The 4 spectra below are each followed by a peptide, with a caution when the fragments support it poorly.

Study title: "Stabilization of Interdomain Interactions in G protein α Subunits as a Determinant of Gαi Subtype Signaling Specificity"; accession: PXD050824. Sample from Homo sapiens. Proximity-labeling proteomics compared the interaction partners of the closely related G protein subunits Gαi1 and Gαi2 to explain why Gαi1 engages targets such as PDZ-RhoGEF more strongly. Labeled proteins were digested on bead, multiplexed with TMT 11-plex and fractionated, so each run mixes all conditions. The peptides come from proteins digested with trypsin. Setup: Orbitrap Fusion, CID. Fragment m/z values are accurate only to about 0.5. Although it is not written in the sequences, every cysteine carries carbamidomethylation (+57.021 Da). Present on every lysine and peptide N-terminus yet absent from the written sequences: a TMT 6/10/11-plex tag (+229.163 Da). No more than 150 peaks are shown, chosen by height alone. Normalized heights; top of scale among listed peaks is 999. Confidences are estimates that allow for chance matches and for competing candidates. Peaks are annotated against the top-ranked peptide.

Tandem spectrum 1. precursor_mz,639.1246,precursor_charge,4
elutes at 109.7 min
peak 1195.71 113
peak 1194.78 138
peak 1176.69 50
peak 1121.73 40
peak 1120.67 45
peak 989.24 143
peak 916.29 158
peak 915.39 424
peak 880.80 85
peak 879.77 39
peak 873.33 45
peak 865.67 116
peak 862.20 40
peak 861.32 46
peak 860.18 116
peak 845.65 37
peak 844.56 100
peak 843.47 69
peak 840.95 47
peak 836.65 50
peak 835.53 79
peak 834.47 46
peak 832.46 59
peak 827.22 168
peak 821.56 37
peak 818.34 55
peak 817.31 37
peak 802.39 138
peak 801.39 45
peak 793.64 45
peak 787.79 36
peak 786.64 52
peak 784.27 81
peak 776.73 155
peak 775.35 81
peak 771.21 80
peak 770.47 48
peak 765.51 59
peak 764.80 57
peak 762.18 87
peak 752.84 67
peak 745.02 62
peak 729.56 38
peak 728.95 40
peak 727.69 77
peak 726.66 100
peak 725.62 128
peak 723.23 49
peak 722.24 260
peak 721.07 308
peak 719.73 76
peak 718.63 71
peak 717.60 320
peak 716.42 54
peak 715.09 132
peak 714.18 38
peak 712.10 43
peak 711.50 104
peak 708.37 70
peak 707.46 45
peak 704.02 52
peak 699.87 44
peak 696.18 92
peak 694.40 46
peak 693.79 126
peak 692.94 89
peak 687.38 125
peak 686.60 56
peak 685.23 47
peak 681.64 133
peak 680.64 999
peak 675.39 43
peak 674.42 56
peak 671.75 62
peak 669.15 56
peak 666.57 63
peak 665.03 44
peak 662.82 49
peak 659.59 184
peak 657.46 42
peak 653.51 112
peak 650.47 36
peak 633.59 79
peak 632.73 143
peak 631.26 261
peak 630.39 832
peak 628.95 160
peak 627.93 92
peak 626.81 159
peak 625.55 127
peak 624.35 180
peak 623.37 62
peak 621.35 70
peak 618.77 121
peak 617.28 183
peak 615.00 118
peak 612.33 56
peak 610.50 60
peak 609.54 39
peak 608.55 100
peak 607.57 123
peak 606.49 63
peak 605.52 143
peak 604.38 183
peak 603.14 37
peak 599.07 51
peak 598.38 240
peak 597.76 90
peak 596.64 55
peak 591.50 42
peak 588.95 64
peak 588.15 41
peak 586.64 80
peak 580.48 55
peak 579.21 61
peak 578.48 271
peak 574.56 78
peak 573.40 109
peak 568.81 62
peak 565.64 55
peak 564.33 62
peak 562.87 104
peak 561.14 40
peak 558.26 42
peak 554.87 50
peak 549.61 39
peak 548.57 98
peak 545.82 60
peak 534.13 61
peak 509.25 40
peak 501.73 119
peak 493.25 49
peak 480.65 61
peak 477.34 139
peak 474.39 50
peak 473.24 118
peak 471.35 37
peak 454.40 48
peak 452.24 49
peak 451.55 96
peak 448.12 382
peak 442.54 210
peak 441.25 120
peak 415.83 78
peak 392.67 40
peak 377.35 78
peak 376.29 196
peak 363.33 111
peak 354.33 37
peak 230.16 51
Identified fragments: [(376.29, "y1 +K"), (477.34, "y2 +T"), (578.48, "y3 +T"), (725.62, "y4 +F"), (363.33, "y4++"), (1194.78, "y9"), (597.76, "y9++"), (776.73, "y10++ +K"), (827.22, "y11++ +T"), (802.39, "b6"), (680.64, "b9++ +VTK"), (865.67, "b13++"), (915.39, "b14++ +V"), (1195.71, "y9 M+1")]
Candidate: LSTPSSVTKPAN[+0.9840]SVFTTK
Reliability: fairly high
PTMs: deamidation on N12
Mass error: +0.9 ppm
Matched intensity: 21%
Backbone bonds with an ion: 9 of 17
Observed mass: 2552.469 Da
Order taken from the database: L1-S6, P10-S13

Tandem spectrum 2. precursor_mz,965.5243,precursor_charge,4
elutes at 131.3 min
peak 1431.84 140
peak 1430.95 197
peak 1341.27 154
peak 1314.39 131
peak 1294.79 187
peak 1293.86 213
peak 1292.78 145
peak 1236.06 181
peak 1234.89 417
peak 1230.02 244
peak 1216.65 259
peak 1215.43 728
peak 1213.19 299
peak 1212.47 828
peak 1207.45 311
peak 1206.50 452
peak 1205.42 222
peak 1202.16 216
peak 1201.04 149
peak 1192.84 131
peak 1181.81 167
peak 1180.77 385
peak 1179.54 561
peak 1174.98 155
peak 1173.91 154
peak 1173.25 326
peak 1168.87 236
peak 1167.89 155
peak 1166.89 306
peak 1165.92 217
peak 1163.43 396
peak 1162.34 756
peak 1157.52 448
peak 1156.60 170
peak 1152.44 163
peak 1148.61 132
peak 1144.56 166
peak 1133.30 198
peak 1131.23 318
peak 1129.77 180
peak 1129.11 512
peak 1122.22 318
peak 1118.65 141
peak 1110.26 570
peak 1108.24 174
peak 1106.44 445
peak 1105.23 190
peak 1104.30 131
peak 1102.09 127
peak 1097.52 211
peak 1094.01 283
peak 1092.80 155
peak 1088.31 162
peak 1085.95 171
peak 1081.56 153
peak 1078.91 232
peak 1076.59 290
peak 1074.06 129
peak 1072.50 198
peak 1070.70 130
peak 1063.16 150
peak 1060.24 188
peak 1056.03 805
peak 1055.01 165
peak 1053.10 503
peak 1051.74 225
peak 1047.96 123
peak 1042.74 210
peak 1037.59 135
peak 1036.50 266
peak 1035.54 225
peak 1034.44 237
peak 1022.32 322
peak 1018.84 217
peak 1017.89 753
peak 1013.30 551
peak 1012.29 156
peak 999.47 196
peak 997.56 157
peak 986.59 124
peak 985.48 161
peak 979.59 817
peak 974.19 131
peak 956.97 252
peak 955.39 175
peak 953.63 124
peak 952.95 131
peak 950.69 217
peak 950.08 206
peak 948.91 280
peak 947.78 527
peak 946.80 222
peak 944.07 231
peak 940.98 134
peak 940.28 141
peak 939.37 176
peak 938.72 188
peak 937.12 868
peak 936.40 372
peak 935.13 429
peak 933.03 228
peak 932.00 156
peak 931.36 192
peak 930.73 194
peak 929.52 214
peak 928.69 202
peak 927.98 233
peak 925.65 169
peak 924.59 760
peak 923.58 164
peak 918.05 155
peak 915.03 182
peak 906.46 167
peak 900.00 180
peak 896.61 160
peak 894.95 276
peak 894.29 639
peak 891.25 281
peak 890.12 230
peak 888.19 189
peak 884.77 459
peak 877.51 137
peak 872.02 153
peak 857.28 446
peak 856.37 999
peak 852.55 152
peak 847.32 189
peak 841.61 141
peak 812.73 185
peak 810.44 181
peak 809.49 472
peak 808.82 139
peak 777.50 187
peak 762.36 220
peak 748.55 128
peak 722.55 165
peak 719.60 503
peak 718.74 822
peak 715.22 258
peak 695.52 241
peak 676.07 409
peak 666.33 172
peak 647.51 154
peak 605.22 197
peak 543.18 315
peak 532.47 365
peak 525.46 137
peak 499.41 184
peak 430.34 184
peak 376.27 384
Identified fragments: [(376.27, "y1 +K"), (532.47, "y3 +GV"), (695.52, "y4 +Y"), (809.49, "y5 +N"), (924.59, "y6 +N[+0.9840]"), (918.05, "y14++"), (1118.65, "y18++"), (1212.47, "y20++ +ST"), (884.77, "y22+++ +LN"), (1106.44, "y26+++"), (1173.25, "y28+++ +SI"), (430.34, "b2 +LS"), (543.18, "b3 +I"), (997.56, "b5 +PK"), (718.74, "b9++"), (812.73, "b11++ +ST"), (947.78, "b14++ +GVN"), (1013.30, "b15++ +M"), (1122.22, "b17++ +MS"), (1165.92, "b18++ +S"), (1215.43, "b19++ +V"), (856.37, "b20+++ +H"), (1017.89, "b24+++"), (1129.11, "b27+++ +NYG"), (979.59, "b23+++ or b5-H2O"), (1293.86, "y9 or a8"), (810.44, "y5 M+1"), (925.65, "y6 M+1")]
Candidate: LSIPKPNLNSTGVNMMSSVHLQQN[+0.9840]NYGVK
Reliability: low
Could also be: LSIPKPNLNSTGVNMMSSVHLQQNN[+0.9840]YGVK, very low; LSIPKPN[+0.9840]LNSTGVNMMSSVHLQQNNYGVK, very low; LSIPKPNLN[+0.9840]STGVNMMSSVHLQQNNYGVK, very low
The doubt is over which residue is modified.
Observed mass: 3858.068 Da

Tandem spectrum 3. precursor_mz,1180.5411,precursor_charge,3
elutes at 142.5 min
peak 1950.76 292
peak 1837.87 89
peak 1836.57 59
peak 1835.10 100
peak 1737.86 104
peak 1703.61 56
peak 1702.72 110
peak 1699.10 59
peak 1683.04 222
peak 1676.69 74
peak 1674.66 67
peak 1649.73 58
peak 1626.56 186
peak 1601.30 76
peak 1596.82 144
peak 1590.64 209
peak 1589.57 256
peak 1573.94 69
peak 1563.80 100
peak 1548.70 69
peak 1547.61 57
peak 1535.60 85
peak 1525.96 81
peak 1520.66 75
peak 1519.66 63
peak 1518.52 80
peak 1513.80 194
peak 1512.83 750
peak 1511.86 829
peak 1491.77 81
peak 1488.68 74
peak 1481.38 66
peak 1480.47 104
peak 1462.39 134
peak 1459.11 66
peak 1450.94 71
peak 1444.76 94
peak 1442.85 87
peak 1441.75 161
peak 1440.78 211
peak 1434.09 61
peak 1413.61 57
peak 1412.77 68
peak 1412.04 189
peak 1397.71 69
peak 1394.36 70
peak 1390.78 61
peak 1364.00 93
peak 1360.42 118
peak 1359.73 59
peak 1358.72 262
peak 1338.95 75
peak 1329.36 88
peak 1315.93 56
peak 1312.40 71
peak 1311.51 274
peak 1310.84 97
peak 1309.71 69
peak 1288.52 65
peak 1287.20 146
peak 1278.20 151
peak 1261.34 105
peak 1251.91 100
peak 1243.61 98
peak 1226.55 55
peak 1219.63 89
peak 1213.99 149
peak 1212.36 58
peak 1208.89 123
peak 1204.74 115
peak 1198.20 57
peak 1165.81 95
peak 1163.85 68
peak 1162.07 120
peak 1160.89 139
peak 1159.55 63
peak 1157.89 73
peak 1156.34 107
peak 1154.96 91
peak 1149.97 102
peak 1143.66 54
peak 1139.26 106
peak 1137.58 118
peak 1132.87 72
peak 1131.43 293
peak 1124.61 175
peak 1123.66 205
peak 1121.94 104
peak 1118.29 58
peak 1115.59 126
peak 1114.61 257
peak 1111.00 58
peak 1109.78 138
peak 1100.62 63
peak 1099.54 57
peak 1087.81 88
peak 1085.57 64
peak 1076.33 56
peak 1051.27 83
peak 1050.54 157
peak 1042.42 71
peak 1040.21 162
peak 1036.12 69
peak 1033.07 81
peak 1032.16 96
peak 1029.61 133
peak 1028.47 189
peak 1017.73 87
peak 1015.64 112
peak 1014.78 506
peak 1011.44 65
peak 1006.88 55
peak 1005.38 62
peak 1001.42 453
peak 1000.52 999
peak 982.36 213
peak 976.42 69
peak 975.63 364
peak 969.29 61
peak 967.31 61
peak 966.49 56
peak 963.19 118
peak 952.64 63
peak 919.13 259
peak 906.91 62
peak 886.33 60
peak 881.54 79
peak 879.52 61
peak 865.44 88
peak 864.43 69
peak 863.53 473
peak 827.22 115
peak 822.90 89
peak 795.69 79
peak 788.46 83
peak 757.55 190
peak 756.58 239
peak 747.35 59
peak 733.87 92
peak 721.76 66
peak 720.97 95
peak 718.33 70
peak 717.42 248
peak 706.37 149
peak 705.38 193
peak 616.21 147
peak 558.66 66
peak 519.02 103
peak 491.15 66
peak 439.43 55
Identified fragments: [(616.21, "y4"), (717.42, "y5 +T"), (788.46, "y6 +A"), (1000.52, "y8 +PD"), (1114.61, "y9 +N"), (1243.61, "y10 +E"), (1358.72, "y11 +D"), (1518.52, "y12 +C"), (1702.72, "y14 +IA"), (1014.78, "y17++ +PEV"), (1208.89, "y20++ +WMA"), (863.53, "b6"), (1123.66, "b8 +PY"), (1309.71, "b9 +W"), (1440.78, "b10 +M"), (1511.86, "b11 +A"), (1737.86, "b13 +PE"), (919.13, "b14++ +V"), (975.63, "b15++ +I"), (1412.04, "b23++"), (1462.39, "b24++ +T"), (1601.30, "b26++ +YD"), (1683.04, "b27++ +Y"), (1226.55, "y10-NH3"), (1261.34, "b20-H2O++"), (1412.77, "a10"), (718.33, "y5 M+1"), (864.43, "b6 M+1"), (1001.42, "y8 M+1"), (1124.61, "b8 M+1"), (1359.73, "y11 M+1"), (1441.75, "b10 M+1"), (1512.83, "b11 M+1"), (1519.66, "y12 M+1"), (1703.61, "y14 M+1")]
Candidate: NTFIGTPYWMAPEVIACDENPDATYDYR as its M+1 isotope
Reliability: medium
Observed mass: 3538.601 Da (M+1 peak)

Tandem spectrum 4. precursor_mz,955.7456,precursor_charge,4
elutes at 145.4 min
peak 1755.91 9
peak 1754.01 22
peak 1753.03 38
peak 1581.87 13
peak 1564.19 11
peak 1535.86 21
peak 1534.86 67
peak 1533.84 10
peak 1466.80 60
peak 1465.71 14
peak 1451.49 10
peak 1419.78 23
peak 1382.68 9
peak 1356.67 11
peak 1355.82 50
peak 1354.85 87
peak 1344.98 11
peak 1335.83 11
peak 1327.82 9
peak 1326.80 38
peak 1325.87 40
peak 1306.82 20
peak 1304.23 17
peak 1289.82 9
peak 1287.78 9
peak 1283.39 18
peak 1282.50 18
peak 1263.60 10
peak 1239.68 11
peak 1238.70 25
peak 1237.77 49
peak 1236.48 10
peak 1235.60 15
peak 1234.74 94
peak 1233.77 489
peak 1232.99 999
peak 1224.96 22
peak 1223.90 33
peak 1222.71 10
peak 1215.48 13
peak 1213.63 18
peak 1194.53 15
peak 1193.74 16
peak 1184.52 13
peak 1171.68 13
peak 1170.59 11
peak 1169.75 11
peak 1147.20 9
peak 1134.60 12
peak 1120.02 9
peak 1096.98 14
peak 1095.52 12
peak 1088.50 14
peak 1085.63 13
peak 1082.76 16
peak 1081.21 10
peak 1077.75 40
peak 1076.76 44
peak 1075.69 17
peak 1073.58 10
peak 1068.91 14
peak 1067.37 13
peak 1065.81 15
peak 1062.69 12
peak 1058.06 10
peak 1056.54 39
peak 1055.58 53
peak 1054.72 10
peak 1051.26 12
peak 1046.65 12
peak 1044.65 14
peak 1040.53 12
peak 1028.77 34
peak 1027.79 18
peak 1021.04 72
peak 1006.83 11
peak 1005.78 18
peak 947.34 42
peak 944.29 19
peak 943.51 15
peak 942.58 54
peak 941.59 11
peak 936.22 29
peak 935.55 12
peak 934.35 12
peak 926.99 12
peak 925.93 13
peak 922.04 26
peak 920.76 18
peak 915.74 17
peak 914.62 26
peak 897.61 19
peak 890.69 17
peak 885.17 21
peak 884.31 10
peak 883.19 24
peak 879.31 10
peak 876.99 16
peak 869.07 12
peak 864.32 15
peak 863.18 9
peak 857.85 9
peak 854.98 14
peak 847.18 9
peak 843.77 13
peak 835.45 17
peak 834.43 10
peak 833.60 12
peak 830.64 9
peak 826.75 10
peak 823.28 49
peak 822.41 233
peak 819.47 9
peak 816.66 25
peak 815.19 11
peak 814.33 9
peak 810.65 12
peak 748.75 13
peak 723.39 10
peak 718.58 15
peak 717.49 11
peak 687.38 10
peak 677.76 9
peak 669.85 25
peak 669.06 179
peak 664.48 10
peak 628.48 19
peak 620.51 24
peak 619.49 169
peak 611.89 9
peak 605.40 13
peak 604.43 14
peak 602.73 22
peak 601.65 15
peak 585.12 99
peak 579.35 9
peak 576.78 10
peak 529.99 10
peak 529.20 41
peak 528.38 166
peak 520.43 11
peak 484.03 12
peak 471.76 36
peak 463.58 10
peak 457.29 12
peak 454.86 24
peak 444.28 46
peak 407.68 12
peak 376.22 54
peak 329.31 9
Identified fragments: [(376.22, "y1 +K"), (1021.04, "y15++"), (1232.99, "y19++"), (822.41, "y19+++"), (942.58, "b6"), (1055.58, "b7 +L"), (528.38, "b7++"), (1354.85, "b10 +LSV"), (1534.86, "y11-NH3"), (1237.77, "b9-H2O"), (619.49, "b9-H2O++"), (669.06, "b10-H2O++"), (585.12, "b3 or b8++"), (943.51, "b6 M+1"), (1056.54, "b7 M+1"), (1355.82, "b10 M+1"), (1535.86, "y11-NH3 M+1")]
Candidate: LNQNDQLLSVPDVIN[+0.9840]CLTTTYDGLEQMHK as its M+1 isotope
Reliability: medium
Could also be: LNQNDQLLSVPDVINCLTTTYDGLEQMHK as its M+2 isotope, very low
A deamidated peptide is hard to tell from a heavier isotope of the unmodified one.
Observed mass: 3818.953 Da (M+1 peak)